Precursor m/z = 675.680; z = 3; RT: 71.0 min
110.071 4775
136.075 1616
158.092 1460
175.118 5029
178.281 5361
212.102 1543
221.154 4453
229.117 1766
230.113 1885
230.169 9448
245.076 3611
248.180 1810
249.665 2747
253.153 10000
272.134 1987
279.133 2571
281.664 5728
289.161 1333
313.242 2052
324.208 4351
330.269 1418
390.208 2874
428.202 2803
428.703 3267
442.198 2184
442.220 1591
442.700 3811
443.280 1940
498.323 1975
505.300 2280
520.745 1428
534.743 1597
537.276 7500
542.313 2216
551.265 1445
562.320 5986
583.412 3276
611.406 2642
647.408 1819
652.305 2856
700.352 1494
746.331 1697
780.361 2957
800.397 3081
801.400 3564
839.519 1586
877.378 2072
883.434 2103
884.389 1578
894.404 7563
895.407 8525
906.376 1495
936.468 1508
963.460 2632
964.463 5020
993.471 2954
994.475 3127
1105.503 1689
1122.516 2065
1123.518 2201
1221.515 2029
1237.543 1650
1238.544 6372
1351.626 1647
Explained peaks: 253.153 = b2²⁺; 230.169 = cleaved tag; 895.407 = y7+i; 894.404 = y7; 537.276 = y4; 562.320 = b3; 281.664 = b3²⁺; 175.118 = y1; 994.475 = y8+i; 780.361 = y6; 993.471 = y8; 390.208 = y3; 652.305 = y5; 611.406 = b4-CH4SO; 505.300 = b2; 1123.518 = y9+i; 877.378 = y7-NH3; 1122.516 = y9; 272.134 = y2-NH3; 498.323 = b3-CH4SO; 1237.543 = y10; 839.519 = b6-CH4SO; 158.092 = y1-NH3; 289.161 = y2
Leading candidate: M[Oxidation]K[TMT6plex]GLIDEVNQDFTNR
Chance of being right: 99%
Runners-up: nothing close
PTMs: oxidation on M1 and a TMT 6/10/11-plex tag on K2 | Elemental formula: C83[13C]4H142N23[15N]O29S | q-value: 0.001 | Protein match: Fibrinogen alpha chain (FGA, A0A8I3NBI4) | Location: 70-84 | Precursor neutral mass: 2024.018 Da | Residues whose order the peaks leave open: M1-K2

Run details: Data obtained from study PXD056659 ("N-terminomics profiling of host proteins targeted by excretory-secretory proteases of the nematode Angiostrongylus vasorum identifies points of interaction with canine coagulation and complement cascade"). The study's record names Canis lupus familiaris and Angiostrongylus vasorum. Experimental condition: material: plasma (citrate); health: healthy; tmt channels: Angiostrongylus vasorum ESP-treated and PBS control, 5 dogs each; extract: post-polymer N-terminal peptides (TAILS). Proteins were subjected to digestion with trypsin. The instrument was Orbitrap Fusion Lumos, and the fragmentation method was HCD.